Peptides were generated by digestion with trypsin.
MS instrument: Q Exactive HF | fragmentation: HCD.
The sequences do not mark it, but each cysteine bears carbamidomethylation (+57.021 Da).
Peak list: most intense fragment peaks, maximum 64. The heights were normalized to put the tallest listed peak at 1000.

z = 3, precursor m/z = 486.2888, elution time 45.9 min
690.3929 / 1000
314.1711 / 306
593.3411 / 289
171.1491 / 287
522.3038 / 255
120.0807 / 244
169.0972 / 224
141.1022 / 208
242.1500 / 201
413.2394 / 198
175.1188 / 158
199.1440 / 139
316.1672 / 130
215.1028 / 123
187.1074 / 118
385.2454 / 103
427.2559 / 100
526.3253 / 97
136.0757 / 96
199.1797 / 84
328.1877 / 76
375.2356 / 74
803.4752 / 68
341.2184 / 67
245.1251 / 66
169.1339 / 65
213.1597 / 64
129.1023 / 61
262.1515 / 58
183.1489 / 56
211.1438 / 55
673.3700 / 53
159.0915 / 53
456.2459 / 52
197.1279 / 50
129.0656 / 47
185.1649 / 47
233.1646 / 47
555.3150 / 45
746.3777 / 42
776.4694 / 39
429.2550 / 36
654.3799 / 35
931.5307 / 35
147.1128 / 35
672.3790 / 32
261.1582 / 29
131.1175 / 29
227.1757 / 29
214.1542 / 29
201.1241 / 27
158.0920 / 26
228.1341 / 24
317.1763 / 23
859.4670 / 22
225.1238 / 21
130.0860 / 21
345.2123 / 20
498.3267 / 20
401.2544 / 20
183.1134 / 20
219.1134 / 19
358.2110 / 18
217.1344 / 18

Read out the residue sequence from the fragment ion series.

A neutral mass of 1455.845 Da follows from the precursor at m/z 486.2888 with charge 3+.

Starting from water plus a proton (19.018), the y series reads from the C-terminus:
y1 175.1188: +156.1010 = R
y2 262.1515: +87.0327 = S
y3 375.2356: +113.0841 = L/I
y4 522.3038: +147.0682 = F
y5 593.3411: +71.0373 = A
y6 690.3929: +97.0518 = P
y7 803.4752: +113.0823 = L/I
y8 931.5307: +128.0555 = Q
Step from the final y ion to the whole peptide (MH+): 525.32 = residues not identified by this step

b ladder, starting at 1.007 for a proton, read from the N-terminus:
b2 199.1440: +198.1367 = a mass that would fit V + V
b3 314.1711: +115.0271 = D
b4 413.2394: +99.0683 = V
b5 526.3253: +113.0859 = L/I
b6 654.3799: +128.0546 = Q

Reading, N- to C-terminus: <198.1367>DVLQLPAFLSR (unresolved stretches are given as masses). L stands for leucine or isoleucine, which have the same mass.

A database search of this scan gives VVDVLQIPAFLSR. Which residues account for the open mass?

VV weighs 198.137, for the gap of 198.1367.
The peptide's calculated mass is 1455.845 Da.

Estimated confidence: 99%
Fragment matches:
  120.0807 immonium F
  141.1022 internal-PA-CO
  158.0920 y1-NH3
  169.0972 internal-PA
  171.1491 a2
  175.1188 y1
  183.1134 internal-LS-H2O
  183.1489 internal-IP-CO
  185.1649 internal-VL-CO
  187.1074 internal-VD-CO
  199.1440 b2
  201.1241 internal-LS
  211.1438 internal-IP
  213.1597 internal-VL
  214.1542 internal-LQ-CO
  215.1028 internal-VD
  219.1134 internal-AF
  233.1646 internal-FL-CO
  242.1500 internal-LQ
  245.1251 y2-NH3
  261.1582 internal-FL
  262.1515 y2
  314.1711 b3
  316.1672 internal-PAF
  328.1877 internal-DVL
  341.2184 internal-VLQ
  358.2110 y3-NH3
  375.2356 y3
  385.2454 a4
  413.2394 b4
  427.2559 internal-VDVL
  456.2459 internal-DVLQ
  498.3267 a5
  522.3038 y4
  526.3253 b5
  593.3411 y5
  654.3799 b6
  672.3790 y6-H2O
  673.3700 y6-NH3
  690.3929 y6
  803.4752 y7
  931.5307 y8